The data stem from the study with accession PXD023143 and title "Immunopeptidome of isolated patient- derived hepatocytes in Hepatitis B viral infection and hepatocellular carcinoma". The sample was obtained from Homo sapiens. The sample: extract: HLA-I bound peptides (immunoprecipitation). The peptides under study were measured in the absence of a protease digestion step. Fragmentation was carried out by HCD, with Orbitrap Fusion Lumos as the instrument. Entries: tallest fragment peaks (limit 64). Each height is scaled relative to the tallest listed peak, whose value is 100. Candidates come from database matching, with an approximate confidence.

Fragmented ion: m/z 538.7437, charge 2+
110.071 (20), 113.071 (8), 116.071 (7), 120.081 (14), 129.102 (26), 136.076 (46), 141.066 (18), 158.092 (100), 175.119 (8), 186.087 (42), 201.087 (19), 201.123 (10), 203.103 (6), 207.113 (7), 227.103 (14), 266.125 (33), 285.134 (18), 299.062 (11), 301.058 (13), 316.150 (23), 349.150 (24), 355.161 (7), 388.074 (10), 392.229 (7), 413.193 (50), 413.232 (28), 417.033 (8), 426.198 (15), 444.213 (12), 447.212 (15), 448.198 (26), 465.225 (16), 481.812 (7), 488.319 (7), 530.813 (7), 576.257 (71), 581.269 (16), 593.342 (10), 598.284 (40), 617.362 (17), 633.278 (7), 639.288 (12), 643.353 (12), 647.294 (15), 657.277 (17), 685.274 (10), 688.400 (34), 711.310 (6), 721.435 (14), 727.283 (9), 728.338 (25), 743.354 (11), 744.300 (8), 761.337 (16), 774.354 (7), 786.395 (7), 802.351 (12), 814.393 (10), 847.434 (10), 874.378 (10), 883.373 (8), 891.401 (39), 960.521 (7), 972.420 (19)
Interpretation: NAYFHQPEA (confidence 99%)
Precursor error: +0.5 ppm | Bonds covered: 5 of 8 | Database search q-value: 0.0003 | Organism: Homo sapiens | Neutral mass: 1075.473 Da
Peak identities: 110.07 is Imm-H | 120.08 is Imm-F | 136.08 is Imm-Y | 158.09 is a2+ | 186.09 is b2+ | 201.09 is y2-H2O+ | 316.15 is y3+ | 349.15 is b3+ | 355.16 is internal-QPE | 413.19 is internal-FHQ | 426.20 is y4-H2O+ | 444.21 is y4+ | 448.20 is internal-YFH | 576.26 is internal-YFHQ | 581.27 is y5+ | 633.28 is b5+ | 711.31 is y6-NH3+ | 728.34 is y6+ | 761.34 is b6+ | 874.38 is y7-NH3+ | 891.40 is y7+